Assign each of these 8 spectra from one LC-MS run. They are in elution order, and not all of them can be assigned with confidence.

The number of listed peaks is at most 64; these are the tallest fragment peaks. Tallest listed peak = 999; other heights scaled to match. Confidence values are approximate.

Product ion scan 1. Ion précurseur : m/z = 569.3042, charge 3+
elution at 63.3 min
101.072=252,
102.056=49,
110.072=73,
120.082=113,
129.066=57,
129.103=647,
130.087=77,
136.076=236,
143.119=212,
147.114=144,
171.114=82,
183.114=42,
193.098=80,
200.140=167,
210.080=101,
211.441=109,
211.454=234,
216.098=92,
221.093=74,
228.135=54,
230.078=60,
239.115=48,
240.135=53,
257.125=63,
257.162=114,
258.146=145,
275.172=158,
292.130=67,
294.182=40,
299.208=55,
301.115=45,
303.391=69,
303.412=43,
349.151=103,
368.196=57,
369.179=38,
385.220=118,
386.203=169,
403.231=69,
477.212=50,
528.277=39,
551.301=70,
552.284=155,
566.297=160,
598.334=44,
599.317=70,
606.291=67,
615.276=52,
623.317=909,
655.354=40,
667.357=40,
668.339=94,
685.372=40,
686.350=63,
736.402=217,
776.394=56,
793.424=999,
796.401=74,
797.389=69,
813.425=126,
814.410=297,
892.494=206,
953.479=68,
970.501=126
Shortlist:
* AKVNN(deam)ASQVGLGYQQK: uncertain
* AKVN(deam)NASQVGLGYQQK: uncertain
Neutral mass: 1704.891 Da
Peak identities (best match):
101.072=252 "immonium Q",
102.056=49 "unknown",
110.072=73 "unknown",
120.082=113 "unknown",
129.066=57 "unknown",
129.103=647 "y1-H2O",
130.087=77 "y1-NH3",
136.076=236 "immonium Y",
143.119=212 "internal GL-CO",
147.114=144 "y1",
171.114=82 "internal GL",
183.114=42 "b2-NH3",
193.098=80 "internal GY-CO",
200.140=167 "b2",
210.080=101 "unknown",
211.441=109 "unknown",
211.454=234 "unknown",
216.098=92 "internal SQ",
221.093=74 "internal GY",
228.135=54 "internal QV",
230.078=60 "internal NN(deam)",
239.115=48 "unknown",
240.135=53 "unknown",
257.125=63 "internal QQ",
257.162=114 "y2-H2O",
258.146=145 "y2-NH3",
275.172=158 "y2",
292.130=67 "internal YQ",
294.182=40 "unknown",
299.208=55 "b3",
301.115=45 "internal NN(deam)A",
303.391=69 "unknown",
303.412=43 "unknown",
349.151=103 "internal GYQ",
368.196=57 "unknown",
369.179=38 "unknown",
385.220=118 "y3-H2O",
386.203=169 "y3-NH3",
403.231=69 "y3",
477.212=50 "internal GYQQ",
528.277=39 "b5",
551.301=70 "unknown",
552.284=155 "unknown",
566.297=160 "y4",
598.334=44 "unknown",
599.317=70 "b6",
606.291=67 "y5-NH3",
615.276=52 "unknown",
623.317=909 "y5",
655.354=40 "unknown",
667.357=40 "unknown",
668.339=94 "b7-H2O",
685.372=40 "unknown",
686.350=63 "b7",
736.402=217 "y6",
776.394=56 "y7-NH3",
793.424=999 "y7",
796.401=74 "b8-H2O",
797.389=69 "b8-NH3",
813.425=126 "unknown",
814.410=297 "b8",
892.494=206 "y8",
953.479=68 "b10-NH3",
970.501=126 "b10"

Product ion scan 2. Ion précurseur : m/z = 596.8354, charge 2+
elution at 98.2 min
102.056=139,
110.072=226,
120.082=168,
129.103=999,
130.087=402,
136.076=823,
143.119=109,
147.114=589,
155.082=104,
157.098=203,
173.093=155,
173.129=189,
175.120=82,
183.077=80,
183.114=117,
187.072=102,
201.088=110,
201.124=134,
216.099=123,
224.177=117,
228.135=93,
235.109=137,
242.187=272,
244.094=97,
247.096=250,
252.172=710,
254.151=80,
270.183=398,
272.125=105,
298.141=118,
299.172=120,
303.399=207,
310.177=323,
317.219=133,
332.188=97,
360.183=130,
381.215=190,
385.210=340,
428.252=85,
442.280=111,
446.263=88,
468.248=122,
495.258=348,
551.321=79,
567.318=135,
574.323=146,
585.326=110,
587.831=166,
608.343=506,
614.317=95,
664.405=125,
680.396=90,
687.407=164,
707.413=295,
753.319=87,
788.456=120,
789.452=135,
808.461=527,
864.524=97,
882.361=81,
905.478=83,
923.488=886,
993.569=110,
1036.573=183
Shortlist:
* (fo)-KLDTVINAYK: probable
* K(fo)LDTVINAYK: outside chance
PTMs: formylation on the N-terminus | Calculated mass: 1191.6499 Da | Cleavages seen: 9 of 9 | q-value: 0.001 | Neutral mass: 1191.656 Da
Peak identities (best match):
102.056=139 "unknown",
110.072=226 "unknown",
120.082=168 "unknown",
129.103=999 "a1",
130.087=402 "y1-NH3",
136.076=823 "immonium Y",
143.119=109 "unknown",
147.114=589 "y1",
155.082=104 "unknown",
157.098=203 "b1",
173.093=155 "unknown",
173.129=189 "internal TV-CO",
175.120=82 "unknown",
183.077=80 "unknown",
183.114=117 "internal TV-H2O",
187.072=102 "unknown",
201.088=110 "unknown",
201.124=134 "internal TV",
216.099=123 "unknown",
224.177=117 "unknown",
228.135=93 "internal IN",
235.109=137 "internal AY",
242.187=272 "a2",
244.094=97 "unknown",
247.096=250 "unknown",
252.172=710 "b2-H2O",
254.151=80 "unknown",
270.183=398 "b2",
272.125=105 "unknown",
298.141=118 "unknown",
299.172=120 "internal INA",
303.399=207 "unknown",
310.177=323 "y2",
317.219=133 "unknown",
332.188=97 "unknown",
360.183=130 "unknown",
381.215=190 "y3",
385.210=340 "b3",
428.252=85 "internal TVIN",
442.280=111 "unknown",
446.263=88 "unknown",
468.248=122 "b4-H2O",
495.258=348 "y4",
551.321=79 "unknown",
567.318=135 "b5-H2O",
574.323=146 "unknown",
585.326=110 "b5",
587.831=166 "p-H2O++",
608.343=506 "y5",
614.317=95 "unknown",
664.405=125 "unknown",
680.396=90 "b6-H2O",
687.407=164 "unknown",
707.413=295 "y6",
753.319=87 "unknown",
788.456=120 "unknown",
789.452=135 "unknown",
808.461=527 "y7",
864.524=97 "unknown",
882.361=81 "unknown",
905.478=83 "y8-H2O",
923.488=886 "y8",
993.569=110 "unknown",
1036.573=183 "y9"

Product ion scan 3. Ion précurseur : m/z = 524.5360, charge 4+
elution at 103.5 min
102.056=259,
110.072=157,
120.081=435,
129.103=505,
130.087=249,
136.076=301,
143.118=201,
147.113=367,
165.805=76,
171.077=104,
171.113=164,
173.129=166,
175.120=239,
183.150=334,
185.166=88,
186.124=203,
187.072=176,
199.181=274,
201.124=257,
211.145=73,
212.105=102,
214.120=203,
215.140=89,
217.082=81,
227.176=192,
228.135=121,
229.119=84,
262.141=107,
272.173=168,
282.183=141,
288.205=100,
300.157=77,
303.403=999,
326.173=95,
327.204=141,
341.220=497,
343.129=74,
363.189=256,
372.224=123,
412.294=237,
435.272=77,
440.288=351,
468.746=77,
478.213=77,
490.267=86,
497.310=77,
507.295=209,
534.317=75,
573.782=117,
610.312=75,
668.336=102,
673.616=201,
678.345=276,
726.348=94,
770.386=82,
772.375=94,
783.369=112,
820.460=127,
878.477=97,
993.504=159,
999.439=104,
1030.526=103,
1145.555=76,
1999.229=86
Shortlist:
* IINVIGEPIDERGPIDTDK picked at isotope +1: secure
PTMs: none | Calculated mass: 2093.1004 Da | Cleavages seen: 10 of 18 | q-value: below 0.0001 | Neutral mass: 2094.115 Da (M+1 peak)
Peak identities:
102.056=259 "immonium E",
110.072=157 "unknown",
120.081=435 "unknown",
129.103=505 "y1-H2O",
130.087=249 "y1-NH3",
136.076=301 "unknown",
143.118=201 "unknown",
147.113=367 "y1",
165.805=76 "unknown",
171.077=104 "unknown",
171.113=164 "unknown",
173.129=166 "unknown",
175.120=239 "unknown",
183.150=334 "unknown",
185.166=88 "unknown",
186.124=203 "unknown",
187.072=176 "unknown",
199.181=274 "a2",
201.124=257 "unknown",
211.145=73 "unknown",
212.105=102 "unknown",
214.120=203 "unknown",
215.140=89 "unknown",
217.082=81 "unknown",
227.176=192 "b2",
228.135=121 "unknown",
229.119=84 "unknown",
262.141=107 "y2",
272.173=168 "unknown",
282.183=141 "unknown",
288.205=100 "unknown",
300.157=77 "internal IGE",
303.403=999 "unknown",
326.173=95 "internal PID",
327.204=141 "internal INV",
341.220=497 "b3",
343.129=74 "unknown",
363.189=256 "y3",
372.224=123 "unknown",
412.294=237 "a4",
435.272=77 "unknown",
440.288=351 "b4",
468.746=77 "unknown",
478.213=77 "y4",
490.267=86 "unknown",
497.310=77 "unknown",
507.295=209 "unknown",
534.317=75 "unknown",
573.782=117 "unknown",
610.312=75 "unknown",
668.336=102 "internal PIDERG",
673.616=201 "unknown",
678.345=276 "y12++",
726.348=94 "unknown",
770.386=82 "unknown",
772.375=94 "unknown",
783.369=112 "unknown",
820.460=127 "unknown",
878.477=97 "unknown",
993.504=159 "unknown",
999.439=104 "unknown",
1030.526=103 "y9",
1145.555=76 "y10",
1999.229=86 "unknown"

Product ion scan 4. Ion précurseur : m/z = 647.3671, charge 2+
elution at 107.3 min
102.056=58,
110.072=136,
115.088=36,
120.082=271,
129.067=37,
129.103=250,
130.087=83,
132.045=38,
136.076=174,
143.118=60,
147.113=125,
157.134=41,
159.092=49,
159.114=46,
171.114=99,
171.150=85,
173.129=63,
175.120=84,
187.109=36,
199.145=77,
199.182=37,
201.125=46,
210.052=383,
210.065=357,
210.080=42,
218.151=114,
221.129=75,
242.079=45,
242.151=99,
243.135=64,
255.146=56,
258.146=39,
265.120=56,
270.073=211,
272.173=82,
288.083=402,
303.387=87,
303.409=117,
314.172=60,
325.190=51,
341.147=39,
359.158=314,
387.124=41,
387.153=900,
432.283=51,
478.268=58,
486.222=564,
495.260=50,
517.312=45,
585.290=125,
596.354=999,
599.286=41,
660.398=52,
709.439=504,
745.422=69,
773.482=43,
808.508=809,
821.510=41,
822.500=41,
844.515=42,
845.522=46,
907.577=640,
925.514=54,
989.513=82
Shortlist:
* (fo)-GSDVVVIPAGVPR: probable
PTMs: formylation on the N-terminus | Calculated mass: 1292.7089 Da | Cleavages seen: 7 of 12 | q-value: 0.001 | Neutral mass: 1292.720 Da
Peak identities:
102.056=58 "unknown",
110.072=136 "unknown",
115.088=36 "unknown",
120.082=271 "unknown",
129.067=37 "internal AG",
129.103=250 "unknown",
130.087=83 "unknown",
132.045=38 "unknown",
136.076=174 "unknown",
143.118=60 "unknown",
147.113=125 "unknown",
157.134=41 "unknown",
159.092=49 "unknown",
159.114=46 "unknown",
171.114=99 "unknown",
171.150=85 "internal VV-CO",
173.129=63 "unknown",
175.120=84 "y1",
187.109=36 "unknown",
199.145=77 "internal VV",
199.182=37 "unknown",
201.125=46 "unknown",
210.052=383 "unknown",
210.065=357 "unknown",
210.080=42 "unknown",
218.151=114 "unknown",
221.129=75 "unknown",
242.079=45 "unknown",
242.151=99 "unknown",
243.135=64 "unknown",
255.146=56 "y2-NH3",
258.146=39 "unknown",
265.120=56 "unknown",
270.073=211 "b3-H2O",
272.173=82 "y2",
288.083=402 "b3",
303.387=87 "unknown",
303.409=117 "unknown",
314.172=60 "internal DVV",
325.190=51 "internal PAGV",
341.147=39 "unknown",
359.158=314 "a4",
387.124=41 "unknown",
387.153=900 "b4",
432.283=51 "unknown",
478.268=58 "unknown",
486.222=564 "b5",
495.260=50 "unknown",
517.312=45 "unknown",
585.290=125 "b6",
596.354=999 "y6",
599.286=41 "unknown",
660.398=52 "unknown",
709.439=504 "y7",
745.422=69 "unknown",
773.482=43 "unknown",
808.508=809 "y8",
821.510=41 "unknown",
822.500=41 "unknown",
844.515=42 "unknown",
845.522=46 "unknown",
907.577=640 "y9",
925.514=54 "unknown",
989.513=82 "unknown"

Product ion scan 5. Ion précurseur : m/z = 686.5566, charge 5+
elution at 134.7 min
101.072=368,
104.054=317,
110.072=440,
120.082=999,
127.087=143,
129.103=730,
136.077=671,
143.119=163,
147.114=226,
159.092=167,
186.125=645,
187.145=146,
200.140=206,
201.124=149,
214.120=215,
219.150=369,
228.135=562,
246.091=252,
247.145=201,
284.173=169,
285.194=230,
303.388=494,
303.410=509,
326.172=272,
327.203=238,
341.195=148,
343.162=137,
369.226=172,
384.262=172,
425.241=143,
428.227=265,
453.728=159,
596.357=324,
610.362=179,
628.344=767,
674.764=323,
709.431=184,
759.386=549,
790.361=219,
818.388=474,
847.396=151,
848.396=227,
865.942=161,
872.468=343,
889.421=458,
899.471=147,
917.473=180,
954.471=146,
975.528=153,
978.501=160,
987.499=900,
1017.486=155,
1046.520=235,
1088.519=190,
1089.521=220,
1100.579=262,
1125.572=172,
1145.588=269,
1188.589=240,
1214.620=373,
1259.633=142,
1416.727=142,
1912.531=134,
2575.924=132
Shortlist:
* VFFHTDAAQAVGKVPLDVN(deam)AMNIDLMSISGHK picked at isotope +2: uncertain
* VFFHTDAAQAVGKVPLDVNAMNIDLMSISGHK picked at isotope +3: uncertain
Neutral mass: 3427.747 Da (M+2 peak)
Peak identities (best match):
101.072=368 "immonium Q",
104.054=317 "immonium M",
110.072=440 "immonium H",
120.082=999 "immonium F",
127.087=143 "unknown",
129.103=730 "y1-H2O",
136.077=671 "unknown",
143.119=163 "unknown",
147.114=226 "y1",
159.092=167 "unknown",
186.125=645 "internal GK",
187.145=146 "unknown",
200.140=206 "internal NI-CO",
201.124=149 "internal SI",
214.120=215 "unknown",
219.150=369 "a2",
228.135=562 "internal NI",
246.091=252 "internal MN",
247.145=201 "b2",
284.173=169 "y2",
285.194=230 "internal VGK",
303.388=494 "unknown",
303.410=509 "unknown",
326.172=272 "internal PLD",
327.203=238 "unknown",
341.195=148 "y3",
343.162=137 "internal NID",
369.226=172 "unknown",
384.262=172 "internal VGKV",
425.241=143 "internal VPLD",
428.227=265 "y4",
453.728=159 "unknown",
596.357=324 "unknown",
610.362=179 "unknown",
628.344=767 "y6",
674.764=323 "unknown",
709.431=184 "unknown",
759.386=549 "y7",
790.361=219 "unknown",
818.388=474 "b7",
847.396=151 "unknown",
848.396=227 "unknown",
865.942=161 "unknown",
872.468=343 "y8",
889.421=458 "b8",
899.471=147 "unknown",
917.473=180 "unknown",
954.471=146 "unknown",
975.528=153 "unknown",
978.501=160 "unknown",
987.499=900 "y9",
1017.486=155 "b9",
1046.520=235 "unknown",
1088.519=190 "b10",
1089.521=220 "b10 iso1",
1100.579=262 "y10",
1125.572=172 "unknown",
1145.588=269 "unknown",
1188.589=240 "unknown",
1214.620=373 "y11",
1259.633=142 "unknown",
1416.727=142 "unknown",
1912.531=134 "unknown",
2575.924=132 "unknown"

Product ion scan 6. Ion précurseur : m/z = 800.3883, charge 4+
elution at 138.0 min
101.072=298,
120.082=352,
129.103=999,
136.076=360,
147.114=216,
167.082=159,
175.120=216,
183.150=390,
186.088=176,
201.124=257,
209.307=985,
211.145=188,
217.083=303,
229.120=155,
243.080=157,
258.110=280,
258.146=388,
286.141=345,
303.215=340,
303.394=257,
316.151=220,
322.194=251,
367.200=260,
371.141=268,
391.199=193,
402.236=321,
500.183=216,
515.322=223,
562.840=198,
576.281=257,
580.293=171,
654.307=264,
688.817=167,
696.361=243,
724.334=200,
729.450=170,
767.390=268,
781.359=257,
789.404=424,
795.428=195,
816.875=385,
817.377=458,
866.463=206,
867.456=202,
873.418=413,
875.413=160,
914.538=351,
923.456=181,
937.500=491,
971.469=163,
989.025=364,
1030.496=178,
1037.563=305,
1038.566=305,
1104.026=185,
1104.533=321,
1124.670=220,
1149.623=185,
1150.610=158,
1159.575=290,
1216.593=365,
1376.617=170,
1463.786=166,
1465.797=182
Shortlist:
* DGISEVFDKFGGTVLANAC(cam)GPC(cam)IGQWDRK picked at isotope +1: probable
PTMs: carbamidomethylation on C19 and carbamidomethylation on C22 | Calculated mass: 3196.5070 Da | Cleavages seen: 13 of 28 | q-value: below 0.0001 | Neutral mass: 3197.524 Da (M+1 peak)
Peak identities:
101.072=298 "immonium Q",
120.082=352 "immonium F",
129.103=999 "y1-H2O",
136.076=360 "unknown",
147.114=216 "y1",
167.082=159 "unknown",
175.120=216 "unknown",
183.150=390 "unknown",
186.088=176 "unknown",
201.124=257 "unknown",
209.307=985 "unknown",
211.145=188 "unknown",
217.083=303 "unknown",
229.120=155 "unknown",
243.080=157 "unknown",
258.110=280 "unknown",
258.146=388 "a3",
286.141=345 "b3",
303.215=340 "y2",
303.394=257 "unknown",
316.151=220 "internal SEV",
322.194=251 "unknown",
367.200=260 "unknown",
371.141=268 "unknown",
391.199=193 "internal FDK",
402.236=321 "unknown",
500.183=216 "unknown",
515.322=223 "unknown",
562.840=198 "unknown",
576.281=257 "unknown",
580.293=171 "y9++",
654.307=264 "unknown",
688.817=167 "y11++",
696.361=243 "unknown",
724.334=200 "y12++",
729.450=170 "unknown",
767.390=268 "unknown",
781.359=257 "y13++",
789.404=424 "y6",
795.428=195 "unknown",
816.875=385 "y14++",
817.377=458 "y14++ iso1",
866.463=206 "unknown",
867.456=202 "unknown",
873.418=413 "y15++",
875.413=160 "unknown",
914.538=351 "unknown",
923.456=181 "unknown",
937.500=491 "unknown",
971.469=163 "y26+++",
989.025=364 "unknown",
1030.496=178 "y19++",
1037.563=305 "unknown",
1038.566=305 "unknown",
1104.026=185 "y20++",
1104.533=321 "y20++ iso1",
1124.670=220 "unknown",
1149.623=185 "unknown",
1150.610=158 "unknown",
1159.575=290 "y9",
1216.593=365 "y10",
1376.617=170 "y11",
1463.786=166 "unknown",
1465.797=182 "unknown"

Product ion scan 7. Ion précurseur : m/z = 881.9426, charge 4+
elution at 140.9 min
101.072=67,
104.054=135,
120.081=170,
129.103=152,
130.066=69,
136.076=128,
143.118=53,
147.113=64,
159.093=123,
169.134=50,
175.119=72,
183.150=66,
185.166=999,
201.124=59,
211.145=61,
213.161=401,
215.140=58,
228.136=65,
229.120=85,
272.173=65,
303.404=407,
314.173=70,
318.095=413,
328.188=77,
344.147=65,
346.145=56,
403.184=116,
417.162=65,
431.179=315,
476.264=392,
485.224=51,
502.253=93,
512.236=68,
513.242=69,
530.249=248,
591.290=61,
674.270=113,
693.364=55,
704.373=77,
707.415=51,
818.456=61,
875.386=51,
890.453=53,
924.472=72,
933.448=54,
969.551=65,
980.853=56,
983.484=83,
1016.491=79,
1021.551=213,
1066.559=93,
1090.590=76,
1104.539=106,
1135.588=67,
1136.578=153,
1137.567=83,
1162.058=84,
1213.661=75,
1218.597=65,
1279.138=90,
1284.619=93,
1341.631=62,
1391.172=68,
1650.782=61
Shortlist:
* LVSDDLVVDMIDSNLDKPEC(cam)KN(deam)GFLLDGFPR picked at isotope +2: probable
PTMs: carbamidomethylation on C20 and deamidation on N22 | Calculated mass: 3521.7058 Da | Cleavages seen: 15 of 30 | Neutral mass: 3523.741 Da (M+2 peak)
Peak identities:
101.072=67 "unknown",
104.054=135 "immonium M",
120.081=170 "immonium F",
129.103=152 "unknown",
130.066=69 "unknown",
136.076=128 "unknown",
143.118=53 "unknown",
147.113=64 "unknown",
159.093=123 "unknown",
169.134=50 "unknown",
175.119=72 "y1",
183.150=66 "unknown",
185.166=999 "a2",
201.124=59 "internal DL-CO",
211.145=61 "unknown",
213.161=401 "b2",
215.140=58 "unknown",
228.136=65 "internal NL",
229.120=85 "internal DL",
272.173=65 "y2",
303.404=407 "unknown",
314.173=70 "internal VVD",
318.095=413 "internal SDD",
328.188=77 "internal DLV",
344.147=65 "internal DDL",
346.145=56 "internal VDM",
403.184=116 "unknown",
417.162=65 "internal VSDD",
431.179=315 "internal SDDL",
476.264=392 "y4",
485.224=51 "unknown",
502.253=93 "a5",
512.236=68 "b5-H2O",
513.242=69 "b5-H2O iso1",
530.249=248 "b5",
591.290=61 "y5",
674.270=113 "unknown",
693.364=55 "unknown",
704.373=77 "y6",
707.415=51 "unknown",
818.456=61 "unknown",
875.386=51 "unknown",
890.453=53 "unknown",
924.472=72 "unknown",
933.448=54 "unknown",
969.551=65 "unknown",
980.853=56 "unknown",
983.484=83 "unknown",
1016.491=79 "b27+++",
1021.551=213 "y9",
1066.559=93 "unknown",
1090.590=76 "unknown",
1104.539=106 "y19++",
1135.588=67 "unknown",
1136.578=153 "y10",
1137.567=83 "unknown",
1162.058=84 "y20++",
1213.661=75 "unknown",
1218.597=65 "y21++",
1279.138=90 "unknown",
1284.619=93 "unknown",
1341.631=62 "y23++",
1391.172=68 "y24++",
1650.782=61 "y14"

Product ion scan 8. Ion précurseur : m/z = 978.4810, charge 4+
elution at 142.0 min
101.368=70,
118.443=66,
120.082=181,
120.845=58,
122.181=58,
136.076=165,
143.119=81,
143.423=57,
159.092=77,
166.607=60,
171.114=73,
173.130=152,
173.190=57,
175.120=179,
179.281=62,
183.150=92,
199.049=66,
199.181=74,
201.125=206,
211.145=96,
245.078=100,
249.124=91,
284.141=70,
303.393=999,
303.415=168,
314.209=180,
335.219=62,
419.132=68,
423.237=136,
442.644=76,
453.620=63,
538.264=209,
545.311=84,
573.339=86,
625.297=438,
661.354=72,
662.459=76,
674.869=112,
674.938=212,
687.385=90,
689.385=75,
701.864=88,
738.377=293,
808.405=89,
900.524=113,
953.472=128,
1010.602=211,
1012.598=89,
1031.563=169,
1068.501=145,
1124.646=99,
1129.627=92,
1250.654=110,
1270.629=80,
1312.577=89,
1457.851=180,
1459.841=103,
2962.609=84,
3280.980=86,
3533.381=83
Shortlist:
* EFLNN(deam)VTSDKEGILHLFPWSGIVDEDSQLSDTFR picked at isotope +1: outside chance
* EFLN(deam)NVTSDKEGILHLFPWSGIVDEDSQLSDTFR picked at isotope +1: outside chance
* EFLNNVTSDKEGILHLFPWSGIVDEDSQLSDTFR picked at isotope +2: outside chance
Neutral mass: 3909.895 Da (M+1 peak)
Peak identities (best match):
101.368=70 "unknown",
118.443=66 "unknown",
120.082=181 "immonium F",
120.845=58 "unknown",
122.181=58 "unknown",
136.076=165 "unknown",
143.119=81 "unknown",
143.423=57 "unknown",
159.092=77 "immonium W",
166.607=60 "unknown",
171.114=73 "unknown",
173.130=152 "unknown",
173.190=57 "unknown",
175.120=179 "y1",
179.281=62 "unknown",
183.150=92 "unknown",
199.049=66 "unknown",
199.181=74 "unknown",
201.125=206 "unknown",
211.145=96 "unknown",
245.078=100 "unknown",
249.124=91 "a2",
284.141=70 "unknown",
303.393=999 "unknown",
303.415=168 "unknown",
314.209=180 "unknown",
335.219=62 "unknown",
419.132=68 "unknown",
423.237=136 "y3",
442.644=76 "unknown",
453.620=63 "unknown",
538.264=209 "y4",
545.311=84 "unknown",
573.339=86 "unknown",
625.297=438 "y5",
661.354=72 "unknown",
662.459=76 "unknown",
674.869=112 "unknown",
674.938=212 "unknown",
687.385=90 "unknown",
689.385=75 "unknown",
701.864=88 "unknown",
738.377=293 "y6",
808.405=89 "unknown",
900.524=113 "unknown",
953.472=128 "y8",
1010.602=211 "unknown",
1012.598=89 "unknown",
1031.563=169 "unknown",
1068.501=145 "y9",
1124.646=99 "unknown",
1129.627=92 "unknown",
1250.654=110 "unknown",
1270.629=80 "unknown",
1312.577=89 "y11",
1457.851=180 "unknown",
1459.841=103 "unknown",
2962.609=84 "unknown",
3280.980=86 "unknown",
3533.381=83 "unknown"

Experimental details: Organism(s): Drosophila melanogaster. Proteolytic enzyme: trypsin. These are HCD spectra.